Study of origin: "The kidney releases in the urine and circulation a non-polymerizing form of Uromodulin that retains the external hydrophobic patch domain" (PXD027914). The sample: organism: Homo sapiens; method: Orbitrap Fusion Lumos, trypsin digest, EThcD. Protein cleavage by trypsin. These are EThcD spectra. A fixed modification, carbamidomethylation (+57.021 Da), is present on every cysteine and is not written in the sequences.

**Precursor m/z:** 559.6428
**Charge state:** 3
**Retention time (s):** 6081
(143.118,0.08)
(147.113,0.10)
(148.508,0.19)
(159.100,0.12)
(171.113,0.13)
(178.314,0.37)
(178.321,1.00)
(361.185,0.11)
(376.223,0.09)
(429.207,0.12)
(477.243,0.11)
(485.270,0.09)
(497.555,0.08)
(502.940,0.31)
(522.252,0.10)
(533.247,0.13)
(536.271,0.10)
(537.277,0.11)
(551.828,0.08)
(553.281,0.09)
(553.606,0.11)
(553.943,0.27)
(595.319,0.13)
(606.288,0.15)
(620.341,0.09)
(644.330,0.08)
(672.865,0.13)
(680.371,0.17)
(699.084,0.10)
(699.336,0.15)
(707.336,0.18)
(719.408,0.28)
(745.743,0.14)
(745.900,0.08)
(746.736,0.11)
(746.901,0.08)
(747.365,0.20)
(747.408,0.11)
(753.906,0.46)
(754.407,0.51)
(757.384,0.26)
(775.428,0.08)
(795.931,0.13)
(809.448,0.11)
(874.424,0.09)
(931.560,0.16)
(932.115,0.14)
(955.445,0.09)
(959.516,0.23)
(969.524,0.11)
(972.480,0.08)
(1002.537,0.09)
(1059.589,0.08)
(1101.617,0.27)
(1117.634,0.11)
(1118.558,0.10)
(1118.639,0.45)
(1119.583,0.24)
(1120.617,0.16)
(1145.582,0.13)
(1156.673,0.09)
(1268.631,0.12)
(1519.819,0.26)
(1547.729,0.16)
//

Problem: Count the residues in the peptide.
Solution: A total of 15 residues.

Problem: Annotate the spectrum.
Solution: 595.319 (y10 2+); 680.371 (y12 2+ +GL); 753.906 (y13 2+ +F); 502.940 (y13 3+); 159.100 (z1 +R); 522.252 (z4 +HPE); 747.365 (z6 +QP); 959.516 (z8 +LV); 745.900 (z13 2+); 171.113 (b2 +AV); 620.341 (c6); 719.408 (c7 +V); 931.560 (c9 +LV); 1156.673 (c11 +QP); 1519.819 (c14 +HPE); 1059.589 (z9+H); 143.118 (a2); 754.407 (y13 2+ 13C)

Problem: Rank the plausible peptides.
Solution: AVFGLDVLVQPHPER
Reliability: fairly confident